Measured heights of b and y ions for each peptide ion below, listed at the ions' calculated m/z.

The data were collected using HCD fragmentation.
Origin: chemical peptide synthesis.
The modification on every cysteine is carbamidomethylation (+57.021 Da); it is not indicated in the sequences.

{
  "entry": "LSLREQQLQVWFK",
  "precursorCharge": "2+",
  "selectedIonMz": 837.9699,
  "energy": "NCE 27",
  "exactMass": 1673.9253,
  "mz_array": [147.11, 294.18, 480.26, 548.81, 579.33, 598.34, 691.38, 764.92, 968.55, 1096.61, 1195.68, 1381.76, 1528.83],
  "intensity_array": [333, 833, 833, 500, 333, 500, 333, 166, 333, 500, 999, 833, 333],
  "ann": ["y1", "y2", "y3", "b9²⁺", "y4", "b10²⁺", "b11²⁺", "b12²⁺", "b8", "b9", "b10", "b11", "b12"]
}

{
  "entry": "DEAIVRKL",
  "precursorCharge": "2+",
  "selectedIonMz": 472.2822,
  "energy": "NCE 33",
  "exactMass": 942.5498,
  "mz_array": [132.10, 245.08, 258.19, 260.20, 314.73, 316.11, 350.25, 414.77, 416.30, 429.20, 515.37, 628.45, 684.37, 699.49, 812.46, 828.53],
  "intensity_array": [30, 989, 20, 60, 70, 430, 220, 50, 180, 30, 839, 649, 20, 999, 30, 10],
  "ann": ["y1", "b2", "y4²⁺", "y2", "y5²⁺", "b3", "y6²⁺", "y7²⁺", "y3", "b4", "y4", "y5", "b6", "y6", "b7", "y7"]
}

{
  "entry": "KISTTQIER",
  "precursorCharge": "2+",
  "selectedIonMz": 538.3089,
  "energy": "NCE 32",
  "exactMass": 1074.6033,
  "mz_array": [175.12, 242.19, 304.16, 329.22, 417.25, 545.30, 646.35, 747.40, 834.43, 901.50, 947.52],
  "intensity_array": [90, 70, 10, 20, 20, 40, 90, 110, 999, 20, 310],
  "ann": ["y1", "b2", "y2", "b3", "y3", "y4", "y5", "y6", "y7", "b8", "y8"]
}